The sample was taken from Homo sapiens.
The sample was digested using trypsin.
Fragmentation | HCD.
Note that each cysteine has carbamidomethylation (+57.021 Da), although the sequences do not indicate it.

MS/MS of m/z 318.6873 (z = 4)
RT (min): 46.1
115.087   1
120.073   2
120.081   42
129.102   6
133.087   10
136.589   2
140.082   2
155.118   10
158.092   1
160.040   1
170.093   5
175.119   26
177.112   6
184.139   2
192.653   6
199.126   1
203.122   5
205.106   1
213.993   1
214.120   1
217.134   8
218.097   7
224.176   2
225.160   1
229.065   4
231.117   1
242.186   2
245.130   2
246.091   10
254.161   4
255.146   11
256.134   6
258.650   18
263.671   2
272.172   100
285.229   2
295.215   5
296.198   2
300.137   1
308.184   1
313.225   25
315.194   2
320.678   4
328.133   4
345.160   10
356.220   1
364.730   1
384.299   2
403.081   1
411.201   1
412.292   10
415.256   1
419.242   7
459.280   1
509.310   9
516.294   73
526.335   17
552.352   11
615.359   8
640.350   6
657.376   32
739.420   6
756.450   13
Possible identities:
#1 KLAVNMVPFPR (prob. 0.99)
PTMs: none
Molecular formula: C59H98N16O13S
Calculated monoisotopic mass: 1270.7220 Da
Precursor mass error: -1.5 ppm
Share of listed intensity explained: 84%
Cleavages seen: 9 of 10
Measured neutral mass: 1270.720 Da
Ions assigned: immonium F at 120.081; y2++ at 136.589; y1-NH3+ at 158.092; y1+ at 175.119; int MV-CO at 203.122; int VN at 214.120; int PF-CO at 217.134; int NM-CO at 218.097; b2-H2O+ at 224.176; b2-NH3+ at 225.160; int MV at 231.117; b2+ at 242.186; int PF at 245.130; int NM at 246.091; y2-H2O+ at 254.161; y2-NH3+ at 255.146; y4++ at 258.650; b5++ at 263.671; y2+ at 272.172; a3+ at 285.229; b3-H2O+ at 295.215; b3-NH3+ at 296.198; y5++ at 308.184; b3+ at 313.225; b6-NH3++ at 320.678; int VNM at 345.160; a4+ at 384.299; b4+ at 412.292; y3+ at 419.242; b5-NH3+ at 509.310; y4+ at 516.294; b5+ at 526.335; y5+ at 615.359; b6-NH3+ at 640.350; b6+ at 657.376; b7-NH3+ at 739.420; b7+ at 756.450